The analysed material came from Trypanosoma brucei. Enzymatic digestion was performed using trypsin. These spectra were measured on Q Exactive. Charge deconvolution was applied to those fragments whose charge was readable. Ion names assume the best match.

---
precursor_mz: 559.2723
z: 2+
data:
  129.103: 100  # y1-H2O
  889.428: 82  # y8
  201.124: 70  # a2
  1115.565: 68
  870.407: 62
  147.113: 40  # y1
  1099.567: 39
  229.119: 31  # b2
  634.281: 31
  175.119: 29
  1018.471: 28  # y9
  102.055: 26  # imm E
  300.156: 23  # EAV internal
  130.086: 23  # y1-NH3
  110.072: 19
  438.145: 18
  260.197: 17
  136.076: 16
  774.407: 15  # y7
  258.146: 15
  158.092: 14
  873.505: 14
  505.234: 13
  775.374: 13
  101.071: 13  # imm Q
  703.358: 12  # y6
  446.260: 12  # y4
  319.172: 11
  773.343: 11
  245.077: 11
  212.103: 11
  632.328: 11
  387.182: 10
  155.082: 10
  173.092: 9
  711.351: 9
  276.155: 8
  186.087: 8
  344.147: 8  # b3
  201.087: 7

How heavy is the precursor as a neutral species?
First m/z − 1.00728, then × 2: 1116.530 Da.

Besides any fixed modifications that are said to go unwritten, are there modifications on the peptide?
Nope.

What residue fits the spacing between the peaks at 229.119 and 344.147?
Subtraction gives 115.028, which matches the residue mass of aspartate (D) (115.027).

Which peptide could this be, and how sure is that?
{"VEDAEQEAVK": "99%"}

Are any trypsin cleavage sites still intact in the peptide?
No missed cleavages.